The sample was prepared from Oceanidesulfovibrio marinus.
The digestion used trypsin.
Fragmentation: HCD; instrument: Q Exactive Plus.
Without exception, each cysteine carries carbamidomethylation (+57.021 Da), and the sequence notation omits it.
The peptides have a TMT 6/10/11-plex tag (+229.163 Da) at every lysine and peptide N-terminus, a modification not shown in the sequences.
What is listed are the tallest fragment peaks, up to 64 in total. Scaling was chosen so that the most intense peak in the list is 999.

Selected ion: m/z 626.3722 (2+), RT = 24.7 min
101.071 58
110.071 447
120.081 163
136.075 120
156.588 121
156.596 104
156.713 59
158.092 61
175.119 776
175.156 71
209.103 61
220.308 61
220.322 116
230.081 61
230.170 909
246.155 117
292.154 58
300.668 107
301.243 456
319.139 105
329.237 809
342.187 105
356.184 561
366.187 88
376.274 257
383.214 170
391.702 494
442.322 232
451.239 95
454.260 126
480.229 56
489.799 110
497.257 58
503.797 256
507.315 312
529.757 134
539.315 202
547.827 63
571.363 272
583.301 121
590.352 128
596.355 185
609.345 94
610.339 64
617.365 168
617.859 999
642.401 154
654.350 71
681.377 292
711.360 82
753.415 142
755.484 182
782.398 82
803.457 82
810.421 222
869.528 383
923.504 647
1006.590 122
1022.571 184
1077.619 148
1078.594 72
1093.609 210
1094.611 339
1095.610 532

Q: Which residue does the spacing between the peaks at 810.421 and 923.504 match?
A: The difference is 113.083, which corresponds to leucine or isoleucine (L/I), residue mass 113.084.

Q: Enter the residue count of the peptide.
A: A total of 9 residues.

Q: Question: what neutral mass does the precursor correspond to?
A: 1250.730 Da. Working: subtract the proton mass 1.00728 from the m/z, then multiply by 2.

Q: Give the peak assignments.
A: 175.119 is y1 +R | 246.155 is y2 +A | 383.214 is y3 +H | 497.257 is y4 +N | 610.339 is y5 +L | 681.377 is y6 +A | 810.421 is y7 +E | 923.504 is y8 +I | 329.237 is b1 +V | 442.322 is b2 +I | 571.363 is b3 +E | 642.401 is b4 +A | 755.484 is b5 +L | 869.528 is b6 +N | 1006.590 is b7 +H | 503.797 is b7++ | 1077.619 is b8 +A | 539.315 is b8++ | 158.092 is y1-NH3 | 366.187 is y3-NH3 | 480.229 is y4-NH3 | 301.243 is a1 | 617.365 is parent-H2O++ | 617.859 is parent-NH3++ | 209.103 is internal HA | 110.071 is immonium H | 230.170 is tag ion

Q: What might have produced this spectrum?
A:
#1 VIEALNHAR 99%